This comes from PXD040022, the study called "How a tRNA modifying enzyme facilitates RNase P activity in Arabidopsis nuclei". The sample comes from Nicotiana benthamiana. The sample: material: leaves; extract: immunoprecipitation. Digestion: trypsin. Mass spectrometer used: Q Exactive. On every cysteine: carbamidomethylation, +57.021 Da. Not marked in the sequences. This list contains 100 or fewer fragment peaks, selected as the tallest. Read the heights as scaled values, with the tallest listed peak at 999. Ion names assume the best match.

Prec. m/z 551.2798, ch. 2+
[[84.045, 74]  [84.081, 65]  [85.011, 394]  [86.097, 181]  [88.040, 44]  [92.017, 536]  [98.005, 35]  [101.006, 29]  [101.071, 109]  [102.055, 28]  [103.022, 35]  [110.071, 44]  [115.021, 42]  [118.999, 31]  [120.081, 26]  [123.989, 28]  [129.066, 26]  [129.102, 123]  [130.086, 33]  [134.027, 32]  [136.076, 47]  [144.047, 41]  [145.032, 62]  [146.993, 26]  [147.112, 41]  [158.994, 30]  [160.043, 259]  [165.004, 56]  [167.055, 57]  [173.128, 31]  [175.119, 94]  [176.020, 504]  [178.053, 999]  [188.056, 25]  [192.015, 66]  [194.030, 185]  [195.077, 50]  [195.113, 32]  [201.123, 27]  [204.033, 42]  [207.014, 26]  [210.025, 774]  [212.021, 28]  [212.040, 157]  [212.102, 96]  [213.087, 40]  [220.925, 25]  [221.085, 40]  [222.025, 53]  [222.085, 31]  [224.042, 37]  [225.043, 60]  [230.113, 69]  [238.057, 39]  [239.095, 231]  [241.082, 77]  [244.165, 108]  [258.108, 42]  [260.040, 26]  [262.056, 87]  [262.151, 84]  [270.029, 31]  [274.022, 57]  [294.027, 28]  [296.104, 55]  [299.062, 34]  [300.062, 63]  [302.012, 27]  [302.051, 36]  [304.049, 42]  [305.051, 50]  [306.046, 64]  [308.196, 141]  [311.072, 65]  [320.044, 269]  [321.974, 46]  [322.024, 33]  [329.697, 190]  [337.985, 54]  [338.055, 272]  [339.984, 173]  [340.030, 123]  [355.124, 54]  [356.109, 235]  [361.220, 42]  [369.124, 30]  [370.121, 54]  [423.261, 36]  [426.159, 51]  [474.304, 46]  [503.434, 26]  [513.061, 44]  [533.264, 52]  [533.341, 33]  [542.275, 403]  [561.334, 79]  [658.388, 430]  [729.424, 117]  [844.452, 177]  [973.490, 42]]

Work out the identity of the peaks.
imm. E-H2O at 84.045, imm. L/I at 86.097, imm. D at 88.040, a1 at 101.071, imm. E at 102.055, y1 at 175.119, a2 at 230.113, b2-NH3 at 241.082, b2 at 258.108, y2 at 262.151, y6++ at 329.697, b3-H2O at 355.124, b3-NH3 at 356.109, y3 at 361.220, b4-H2O at 426.159, y4 at 474.304, precursor-H2O++ at 542.275, y5 at 561.334, y6 at 658.388, y7 at 729.424, y8 at 844.452, y9 at 973.490

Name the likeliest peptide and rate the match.
QEDAPSLVSR (near certain)

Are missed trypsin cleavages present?
No missed sites.

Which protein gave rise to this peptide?
Translational activator GCN1 isoform X1 (LOC104225374, A0A1U7WMG3, Nicotiana sylvestris), residues 1347 to 1356; number of other genes with the same peptide: 2.

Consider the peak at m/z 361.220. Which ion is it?
m/z 361.220 is y3: the last 3 residues (VSR), charge 1+.

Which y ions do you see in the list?
y1, y2, y3, y4, y5, y6, y7, y8 and y9.